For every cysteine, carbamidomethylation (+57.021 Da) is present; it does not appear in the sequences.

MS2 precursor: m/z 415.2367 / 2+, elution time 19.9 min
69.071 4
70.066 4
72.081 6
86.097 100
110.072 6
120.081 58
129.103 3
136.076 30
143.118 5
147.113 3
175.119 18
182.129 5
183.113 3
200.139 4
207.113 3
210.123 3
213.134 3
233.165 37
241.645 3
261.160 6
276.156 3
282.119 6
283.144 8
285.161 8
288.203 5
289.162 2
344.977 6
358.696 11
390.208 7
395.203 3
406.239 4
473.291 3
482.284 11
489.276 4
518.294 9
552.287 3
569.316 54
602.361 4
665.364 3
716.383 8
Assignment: IFSGHLR (confidence 0.99)
Molecular formula: C38H60N12O9
Theoretical neutral mass: 828.4606 Da
Precursor mass error: -2.1 ppm
Intensity explained: 73%
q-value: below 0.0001
Taxon: Frankia alni
Order not shown by the fragments: G4-H5
Marked peaks: 86.097 immonium L/I; 110.072 immonium H; 120.081 immonium F; 175.119 y1; 233.165 a2; 241.645 y4^2; 261.160 b2; 276.156 y5-H2O^2; 282.119 internal SGH; 285.161 y5^2; 288.203 y2; 358.696 y6^2; 395.203 internal SGHL; 482.284 y4; 552.287 y5-NH3; 569.316 y5; 716.383 y6

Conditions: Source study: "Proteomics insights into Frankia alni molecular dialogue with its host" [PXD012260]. The sample material stems from Frankia alni ACN14a. The sample: strain: ACN14a. Peptides were produced with trypsin as the protease. Which instrument? Q Exactive.